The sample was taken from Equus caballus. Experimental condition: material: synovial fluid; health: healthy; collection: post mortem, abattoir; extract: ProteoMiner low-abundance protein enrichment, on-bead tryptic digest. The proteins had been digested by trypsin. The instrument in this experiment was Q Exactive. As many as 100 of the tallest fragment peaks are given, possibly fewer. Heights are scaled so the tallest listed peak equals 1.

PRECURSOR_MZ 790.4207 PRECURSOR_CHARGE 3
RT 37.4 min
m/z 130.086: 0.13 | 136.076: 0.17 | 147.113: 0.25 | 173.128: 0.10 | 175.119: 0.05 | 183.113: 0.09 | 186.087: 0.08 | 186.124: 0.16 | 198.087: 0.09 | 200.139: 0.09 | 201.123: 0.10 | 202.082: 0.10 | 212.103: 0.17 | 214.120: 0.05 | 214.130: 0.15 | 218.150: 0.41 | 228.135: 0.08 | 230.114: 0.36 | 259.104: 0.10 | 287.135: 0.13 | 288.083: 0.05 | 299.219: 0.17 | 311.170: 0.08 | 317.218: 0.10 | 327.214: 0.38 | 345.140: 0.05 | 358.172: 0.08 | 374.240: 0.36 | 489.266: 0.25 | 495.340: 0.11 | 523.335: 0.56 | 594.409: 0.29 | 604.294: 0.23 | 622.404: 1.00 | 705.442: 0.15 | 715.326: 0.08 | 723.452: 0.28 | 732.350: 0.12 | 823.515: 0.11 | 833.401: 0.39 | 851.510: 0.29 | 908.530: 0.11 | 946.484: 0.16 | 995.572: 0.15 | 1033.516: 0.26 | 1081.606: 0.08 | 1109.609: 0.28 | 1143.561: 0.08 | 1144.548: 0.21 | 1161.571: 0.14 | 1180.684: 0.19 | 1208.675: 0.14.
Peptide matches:
* [Carbamidomethyl]-RIPVVTQGSNVQSLTQDDGVAK (0.90)
Modified residues: carbamidomethylation on the N-terminus | Chemical formula: C99H169N31O36 | Monoisotopic mass: 2368.2347 Da | Precursor error: +2.4 ppm | Share of listed intensity explained: 94% | Backbone bonds with an ion: 20 of 21 | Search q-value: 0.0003 | Species: Equus caballus | Precursor neutral mass: 2368.240 Da | Order taken from the database: P3-V4
Fragment assignments:
y1-NH3: 130.09
y1: 147.11
QG internal: 186.09
NV-CO internal: 186.12
y2-H2O: 200.14
y2-NH3: 201.12
SN internal: 202.08
TQ-H2O internal: 212.10
NV internal: 214.12
b1: 214.13
y2: 218.15
VQ internal: 228.14
TQ internal: 230.11
GSN internal: 259.10
TQG internal: 287.14
DDG internal: 288.08
a2: 299.22
y3: 317.22
b2: 327.21
TQD internal: 345.14
GSNV internal: 358.17
y4: 374.24
y5: 489.27
a4: 495.34
b4: 523.34
a5: 594.41
y6: 604.29
b5: 622.40
b6-H2O: 705.44
y7-NH3: 715.33
b6: 723.45
y7: 732.35
a7: 823.52
y8: 833.40
b7: 851.51
b8: 908.53
y9: 946.48
b9: 995.57
y10: 1033.52
a10: 1081.61
b10: 1109.61
y11-H2O: 1143.56
y11-NH3: 1144.55
y11: 1161.57
a11: 1180.68
b11: 1208.68